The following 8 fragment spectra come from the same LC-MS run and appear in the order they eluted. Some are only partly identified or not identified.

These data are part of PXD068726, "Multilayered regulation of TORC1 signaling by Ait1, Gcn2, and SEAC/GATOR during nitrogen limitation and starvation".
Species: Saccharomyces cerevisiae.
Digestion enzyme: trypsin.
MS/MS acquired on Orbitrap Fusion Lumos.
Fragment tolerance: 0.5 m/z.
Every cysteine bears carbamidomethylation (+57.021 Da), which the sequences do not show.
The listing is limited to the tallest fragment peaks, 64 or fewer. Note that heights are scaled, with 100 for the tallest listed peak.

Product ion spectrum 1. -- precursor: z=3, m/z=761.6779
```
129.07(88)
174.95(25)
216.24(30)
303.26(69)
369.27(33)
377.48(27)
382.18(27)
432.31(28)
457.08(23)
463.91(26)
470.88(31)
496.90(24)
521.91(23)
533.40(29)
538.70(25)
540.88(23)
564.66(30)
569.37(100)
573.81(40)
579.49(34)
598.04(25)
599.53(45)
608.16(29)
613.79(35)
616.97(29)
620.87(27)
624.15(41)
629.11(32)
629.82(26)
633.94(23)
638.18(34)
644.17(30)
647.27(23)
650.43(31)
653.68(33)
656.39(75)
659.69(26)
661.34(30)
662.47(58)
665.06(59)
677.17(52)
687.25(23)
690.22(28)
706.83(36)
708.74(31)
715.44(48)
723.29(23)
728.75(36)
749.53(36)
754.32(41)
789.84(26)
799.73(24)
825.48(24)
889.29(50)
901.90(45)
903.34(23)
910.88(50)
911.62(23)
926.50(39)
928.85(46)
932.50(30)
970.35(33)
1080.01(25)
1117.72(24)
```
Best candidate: ISKQETS[+79.9663]EEEDTAGKHEQR picked at isotope +1 (confidence 0.90); alternatively ISKQET[+79.9663]SEEEDTAGKHEQR picked at isotope +1 (confidence 0.05)
Same sequence; the site is what is uncertain.
Modified residues: phosphorylation on S7 | Calculated monoisotopic mass: 2280.9860 Da | Intensity explained: 22%
Fragment matches, assuming the first: 569.37 y4 | 303.26 y2 | 754.32 y6 | 926.50 y8 | 728.75 precursor-H3PO4^3+ | 749.53 y13-H3PO4^2+ | 650.43 y11^2+ | 432.31 y3 | 463.91 y8^2+ | 629.82 b11-H3PO4^2+ | 174.95 y1 | 825.48 y7 | 687.25 b6

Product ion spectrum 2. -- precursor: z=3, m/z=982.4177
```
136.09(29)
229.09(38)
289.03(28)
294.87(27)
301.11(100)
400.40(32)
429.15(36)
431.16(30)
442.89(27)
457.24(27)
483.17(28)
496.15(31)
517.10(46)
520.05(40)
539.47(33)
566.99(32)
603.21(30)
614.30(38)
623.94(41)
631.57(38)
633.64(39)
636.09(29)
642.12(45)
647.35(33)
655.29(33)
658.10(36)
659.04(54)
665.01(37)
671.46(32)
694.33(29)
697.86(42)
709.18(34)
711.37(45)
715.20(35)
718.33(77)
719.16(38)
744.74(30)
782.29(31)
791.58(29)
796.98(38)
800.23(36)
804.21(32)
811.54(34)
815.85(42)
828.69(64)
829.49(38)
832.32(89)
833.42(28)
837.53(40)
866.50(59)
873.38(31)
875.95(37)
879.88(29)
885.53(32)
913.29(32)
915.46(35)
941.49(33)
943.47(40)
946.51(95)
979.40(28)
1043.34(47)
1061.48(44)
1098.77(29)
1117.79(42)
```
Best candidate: YHQNN[+0.9840]GIINNDGSNNNDNNNSNNNNR (confidence 0.85); alternatively YHQN[+0.9840]NGIINNDGSNNNDNNNSNNNNR (confidence 0.10)
Same sequence; the site is what is uncertain.
Modified residues: deamidation on N5 | Calculated monoisotopic mass: 2944.2065 Da | Intensity explained: 29%
Fragment matches, assuming the first: 301.11 b2 | 946.51 y8 | 832.32 y7 | 718.33 y6 | 517.10 y4 | 943.47 b17^2+ | 719.16 y6 13C | 429.15 b3 | 715.20 b6 or b13^2+ | 941.49 b8 | 671.46 b12^2+ | 879.88 y16-H2O^2+ | 136.09 imm(Y) | 289.03 y2 | 833.42 y7 13C

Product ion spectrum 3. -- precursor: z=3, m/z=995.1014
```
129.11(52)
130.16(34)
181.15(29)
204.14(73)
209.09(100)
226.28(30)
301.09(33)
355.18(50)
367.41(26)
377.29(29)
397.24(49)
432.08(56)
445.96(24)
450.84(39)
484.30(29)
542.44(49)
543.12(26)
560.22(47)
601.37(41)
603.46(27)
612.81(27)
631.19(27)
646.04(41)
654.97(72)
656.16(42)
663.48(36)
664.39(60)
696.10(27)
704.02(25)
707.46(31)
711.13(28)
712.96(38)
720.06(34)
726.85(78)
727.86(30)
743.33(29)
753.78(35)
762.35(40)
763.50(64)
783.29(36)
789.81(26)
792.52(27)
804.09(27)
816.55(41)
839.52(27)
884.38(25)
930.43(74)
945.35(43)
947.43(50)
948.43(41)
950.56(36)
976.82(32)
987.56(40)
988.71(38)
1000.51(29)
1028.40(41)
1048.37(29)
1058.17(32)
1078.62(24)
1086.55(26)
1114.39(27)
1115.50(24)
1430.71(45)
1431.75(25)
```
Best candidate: HAS[+79.9663]VSHNSQGPQNQPEQEGQSDQDIGK picked at isotope +1 (confidence 0.50); alternatively HASVS[+79.9663]HNSQGPQNQPEQEGQSDQDIGK picked at isotope +1 (confidence 0.45); alternatively HASVSHNS[+79.9663]QGPQNQPEQEGQSDQDIGK picked at isotope +1 (confidence 0.05)
Same sequence; the site is what is uncertain.
Fragment matches, assuming the first: 209.09 b2 | 930.43 b9-H3PO4 | 204.14 y2 | 129.11 y1-H2O | 947.43 y9 | 560.22 y5 | 1430.71 y13 | 601.37 b6-H3PO4 | 1028.40 b9 | 762.35 y7 | 450.84 b8^2+ | 712.96 b13^2+ | 301.09 b6-H3PO4^2+ | 181.15 a2 | 377.29 b4-H3PO4 | 543.12 b10^2+ or b11-H3PO4^2+ | 704.02 b13-H2O^2+ | 1431.75 y13 13C | 445.96 y8^2+

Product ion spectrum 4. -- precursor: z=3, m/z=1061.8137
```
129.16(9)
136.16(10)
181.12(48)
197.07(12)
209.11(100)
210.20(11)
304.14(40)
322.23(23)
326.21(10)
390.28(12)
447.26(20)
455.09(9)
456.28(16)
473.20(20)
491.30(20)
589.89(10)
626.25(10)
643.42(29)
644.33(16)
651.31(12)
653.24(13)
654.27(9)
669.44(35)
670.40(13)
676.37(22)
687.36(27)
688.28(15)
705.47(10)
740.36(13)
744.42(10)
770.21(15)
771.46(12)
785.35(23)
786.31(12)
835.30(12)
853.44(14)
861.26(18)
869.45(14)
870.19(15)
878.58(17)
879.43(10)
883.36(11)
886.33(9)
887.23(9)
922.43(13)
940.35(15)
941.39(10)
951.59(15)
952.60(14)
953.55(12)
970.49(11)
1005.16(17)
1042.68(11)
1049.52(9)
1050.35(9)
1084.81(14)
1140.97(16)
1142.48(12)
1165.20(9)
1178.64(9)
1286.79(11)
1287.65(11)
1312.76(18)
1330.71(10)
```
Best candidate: HALSEDSISHTGN[+0.9840]GSSSSPSSASLT[+79.9663]PVTSSSK (confidence 0.85)
Modified residues: deamidation on N13 and phosphorylation on T25 | Calculated monoisotopic mass: 3182.3889 Da | Intensity explained: 45%
Fragment matches: 209.11 b2 | 181.12 a2 | 304.14 b3-H2O or y3-NH3 | 687.36 y7-H2O | 322.23 b3 | 878.58 b18^2+ | 1005.16 y22-H3PO4^2+ or b21-H2O^2+ | 688.28 y7-H2O 13C | 940.35 b9 | 869.45 b18-H2O^2+ or y8-NH3 | 853.44 b8 | 653.24 b6 | 740.36 b7 | 390.28 y4-H2O | 835.30 b17^2+ or b8-H2O | 970.49 b20^2+ | 589.89 b11^2+ | 1330.71 y14-H3PO4 | 705.47 y7 | 941.39 b9 13C | 1178.64 b11 | 886.33 y8 | 1049.52 b22^2+ or a10 | 129.16 y1-H2O

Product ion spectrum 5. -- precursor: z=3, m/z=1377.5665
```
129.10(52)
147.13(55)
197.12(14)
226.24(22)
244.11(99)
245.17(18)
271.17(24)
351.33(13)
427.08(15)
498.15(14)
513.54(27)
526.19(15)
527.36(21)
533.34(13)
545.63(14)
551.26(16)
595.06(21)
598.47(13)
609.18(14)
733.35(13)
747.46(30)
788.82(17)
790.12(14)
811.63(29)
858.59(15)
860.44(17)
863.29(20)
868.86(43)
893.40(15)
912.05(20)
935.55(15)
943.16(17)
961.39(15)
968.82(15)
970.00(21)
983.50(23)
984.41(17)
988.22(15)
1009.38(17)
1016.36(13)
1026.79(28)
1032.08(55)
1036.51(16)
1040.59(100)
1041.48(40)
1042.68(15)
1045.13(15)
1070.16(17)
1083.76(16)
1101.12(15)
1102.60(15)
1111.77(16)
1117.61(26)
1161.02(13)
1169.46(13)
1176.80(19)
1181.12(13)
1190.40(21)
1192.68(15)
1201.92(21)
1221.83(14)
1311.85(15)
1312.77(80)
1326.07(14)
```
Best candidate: RNPELTRGEYYNQDNNDGLEEDES[+79.9663]ES[+79.9663]EQEADVPK picked at isotope +1 (confidence 0.85)
Modified residues: phosphorylation on S24 and phosphorylation on S26 | Calculated monoisotopic mass: 4128.6383 Da | Intensity explained: 36% | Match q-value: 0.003
Fragment matches: 1040.59 b17^2+ | 244.11 y2 | 147.13 y1 | 129.10 a1 or y1-H2O | 868.86 b14^2+ | 747.46 b12^2+ | 811.63 b13^2+ | 271.17 b2 | 226.24 y2-H2O | 1190.40 b20^2+ | 527.36 b9^2+ | 1036.51 b9-NH3 | 1083.76 y18^2+ | 1181.12 b20-H2O^2+

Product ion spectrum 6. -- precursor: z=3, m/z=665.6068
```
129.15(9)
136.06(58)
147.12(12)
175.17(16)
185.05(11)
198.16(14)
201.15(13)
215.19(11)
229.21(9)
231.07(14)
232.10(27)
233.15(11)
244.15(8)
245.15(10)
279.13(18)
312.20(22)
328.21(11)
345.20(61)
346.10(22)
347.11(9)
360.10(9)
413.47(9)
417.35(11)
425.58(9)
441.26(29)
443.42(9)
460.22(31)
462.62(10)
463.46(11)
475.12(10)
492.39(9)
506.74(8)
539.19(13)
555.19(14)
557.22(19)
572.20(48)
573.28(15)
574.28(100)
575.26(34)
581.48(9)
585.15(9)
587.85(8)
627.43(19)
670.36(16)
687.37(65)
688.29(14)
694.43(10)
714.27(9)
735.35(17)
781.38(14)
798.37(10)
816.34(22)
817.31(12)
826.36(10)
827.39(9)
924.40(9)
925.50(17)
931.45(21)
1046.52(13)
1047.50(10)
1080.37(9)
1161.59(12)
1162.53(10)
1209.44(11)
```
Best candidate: S[+79.9663]KNEMYDDDELNDLGR picked at isotope +1 (confidence 0.99)
Modified residues: phosphorylation on S1 | Calculated monoisotopic mass: 1992.7772 Da | Intensity explained: 65% | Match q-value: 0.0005
Fragment matches: 574.28 y5 | 687.37 y6 | 345.20 y3 | 136.06 imm(Y) | 572.20 b5-H3PO4 | 575.26 y5 13C | 460.22 y4 | 441.26 b4-H3PO4 | 232.10 y2 | 312.20 b3-H3PO4 | 931.45 y8 | 557.22 y5-NH3 | 735.35 b6-H3PO4 | 175.17 y1 | 670.36 y6-NH3 or b5 | 573.28 b5-H3PO4 13C | 688.29 y6 13C | 198.16 b2-H3PO4 | 1046.52 y9 | 539.19 b4 | 1161.59 y10 | 417.35 b6^2+ | 1209.44 b10-H3PO4 | 328.21 y3-NH3 | 1162.53 y10 13C | 798.37 y7-H2O | 1047.50 y9 13C | 425.58 b7-H3PO4^2+ | 581.48 y10^2+ | 1080.37 b9-H3PO4

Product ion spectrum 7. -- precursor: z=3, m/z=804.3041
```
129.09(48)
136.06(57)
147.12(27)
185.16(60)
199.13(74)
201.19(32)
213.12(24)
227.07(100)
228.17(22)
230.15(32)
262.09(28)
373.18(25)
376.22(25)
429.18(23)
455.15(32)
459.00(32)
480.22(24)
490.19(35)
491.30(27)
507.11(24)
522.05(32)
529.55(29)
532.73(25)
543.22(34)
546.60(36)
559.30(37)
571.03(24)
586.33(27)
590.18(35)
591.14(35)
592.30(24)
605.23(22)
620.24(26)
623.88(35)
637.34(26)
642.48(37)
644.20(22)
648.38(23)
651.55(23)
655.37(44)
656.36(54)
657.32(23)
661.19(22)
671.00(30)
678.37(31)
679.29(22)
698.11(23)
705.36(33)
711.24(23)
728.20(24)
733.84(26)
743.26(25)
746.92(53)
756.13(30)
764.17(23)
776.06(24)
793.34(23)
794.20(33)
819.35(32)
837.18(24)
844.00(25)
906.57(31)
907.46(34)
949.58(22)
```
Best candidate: LLS[+79.9663]DDEYEDDNNNDSTNNDK picked at isotope +1 (confidence 0.40); alternatively LLSDDEY[+79.9663]EDDNNNDSTNNDK picked at isotope +1 (confidence 0.20); alternatively LLSDDEY[+79.9663]EDDNN[+0.9840]NDSTNNDK (confidence 0.15); alternatively LLSDDEY[+79.9663]EDDN[+0.9840]NNDSTNNDK (confidence 0.15)
Fragment matches, assuming the first: 227.07 b2 | 199.13 a2 | 136.06 imm(Y) | 129.09 y1-H2O | 490.19 y4 | 907.46 y8 | 678.37 y6 | 262.09 y2 | 147.12 y1 | 376.22 y3 | 743.26 b12-H2O^2+ | 793.34 y7 | 661.19 y6-NH3

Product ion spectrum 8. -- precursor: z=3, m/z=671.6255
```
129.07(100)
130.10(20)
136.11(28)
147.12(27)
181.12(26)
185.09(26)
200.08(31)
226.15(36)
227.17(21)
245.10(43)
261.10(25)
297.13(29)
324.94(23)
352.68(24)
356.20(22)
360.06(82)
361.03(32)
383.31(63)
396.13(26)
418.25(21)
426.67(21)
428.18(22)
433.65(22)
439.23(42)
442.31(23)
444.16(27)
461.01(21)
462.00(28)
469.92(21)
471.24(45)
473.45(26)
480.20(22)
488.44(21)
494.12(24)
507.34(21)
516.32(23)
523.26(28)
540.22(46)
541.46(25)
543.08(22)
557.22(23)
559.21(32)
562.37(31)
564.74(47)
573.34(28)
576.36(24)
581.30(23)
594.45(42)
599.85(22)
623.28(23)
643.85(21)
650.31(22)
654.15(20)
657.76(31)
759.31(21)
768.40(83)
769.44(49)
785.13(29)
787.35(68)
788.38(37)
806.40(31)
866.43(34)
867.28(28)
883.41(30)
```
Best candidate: AKDEDIDPM[+15.9949]DPMS[+79.9663]PLNK picked at isotope +1 (confidence 0.99)
Modified residues: oxidation on M9 and phosphorylation on S13 | Calculated monoisotopic mass: 2010.8316 Da | Intensity explained: 40% | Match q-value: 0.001
Fragment matches: 129.07 y1-H2O | 768.40 y7-H3PO4 | 787.35 b7 | 769.44 y7-H3PO4 13C | 564.74 y9^2+ | 540.22 y5-H3PO4 | 471.24 y4 | 788.38 b7 13C | 866.43 y7 | 559.21 b5 | 200.08 b2 | 297.13 b3-H2O | 785.13 y13^2+ | 444.16 b4 | 147.12 y1 | 261.10 y2 | 516.32 b9^2+ | 433.65 y7^2+ or b8-H2O^2+ | 356.20 y3-H2O | 759.31 a7 | 507.34 b9-H2O^2+